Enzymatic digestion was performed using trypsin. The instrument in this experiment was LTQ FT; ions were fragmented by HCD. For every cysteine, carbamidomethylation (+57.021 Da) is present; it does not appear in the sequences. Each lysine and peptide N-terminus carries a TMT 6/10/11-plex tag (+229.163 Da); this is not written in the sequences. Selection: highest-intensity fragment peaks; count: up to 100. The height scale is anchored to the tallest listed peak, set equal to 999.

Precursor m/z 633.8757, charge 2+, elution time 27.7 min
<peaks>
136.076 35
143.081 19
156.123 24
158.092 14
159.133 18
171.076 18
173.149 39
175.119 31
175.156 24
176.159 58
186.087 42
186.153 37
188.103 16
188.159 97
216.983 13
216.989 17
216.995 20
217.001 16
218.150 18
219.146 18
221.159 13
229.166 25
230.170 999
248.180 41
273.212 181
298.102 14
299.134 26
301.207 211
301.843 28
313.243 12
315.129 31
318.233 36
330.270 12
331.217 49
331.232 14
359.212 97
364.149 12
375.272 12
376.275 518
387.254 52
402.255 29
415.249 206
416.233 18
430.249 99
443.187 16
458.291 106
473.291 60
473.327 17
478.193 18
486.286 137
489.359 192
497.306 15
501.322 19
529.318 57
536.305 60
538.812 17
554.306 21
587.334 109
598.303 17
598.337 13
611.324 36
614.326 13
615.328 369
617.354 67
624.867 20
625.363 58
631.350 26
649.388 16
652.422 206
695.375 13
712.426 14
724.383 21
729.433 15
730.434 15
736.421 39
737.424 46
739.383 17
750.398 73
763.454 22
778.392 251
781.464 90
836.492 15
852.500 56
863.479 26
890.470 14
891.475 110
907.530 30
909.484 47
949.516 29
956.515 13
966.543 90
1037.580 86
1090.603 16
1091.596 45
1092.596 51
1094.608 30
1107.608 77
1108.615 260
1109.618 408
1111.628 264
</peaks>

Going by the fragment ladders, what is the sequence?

The precursor's neutral mass is 1265.737 Da, given m/z 633.8757 and charge 2+.

y ions, from the C-terminus, starting at water plus a proton (19.018):
y1 376.275: +357.257 = K(+229.16)
y2 489.359: +113.084 = L/I
y3 652.422: +163.063 = Y
y4 781.464: +129.042 = E
y5 852.500: +71.036 = A
y6 966.543: +114.043 = N
The whole peptide (MH+) lies 300.20 above the last y ion, matching A with the terminal +229.16

b series, N-terminal residue first, counted from a proton (1.007):
b1 301.207: +300.200 = A with the terminal +229.16
b2 415.249: +114.042 = N
b3 486.286: +71.037 = A
b4 615.328: +129.042 = E
b5 778.392: +163.064 = Y
b6 891.475: +113.083 = L/I
From: last b ion; to: whole peptide (MH+ - H2O); difference: 357.26 = K(+229.16)

Record: peptide ANAEYLK, matched; mass 1265.739 Da, calculated. Note that the steps do not separate L from I.

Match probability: 99%
Fragment annotation:
136.076  imm Y
158.092  internal NA-CO
186.087  internal NA
230.170  cleaved tag
273.212  a1
301.207  b1
315.129  internal NAE
364.149  internal AEY
376.275  y1
387.254  a2
415.249  b2
458.291  a3
478.193  internal NAEY
486.286  b3
489.359  y2
587.334  a4
598.303  b4-NH3
615.328  b4
624.867  parent-H2O²⁺
625.363  parent-NH3²⁺
652.422  y3
750.398  a5
763.454  y4-H2O
778.392  b5
781.464  y4
852.500  y5
863.479  a6
891.475  b6
949.516  y6-NH3
966.543  y6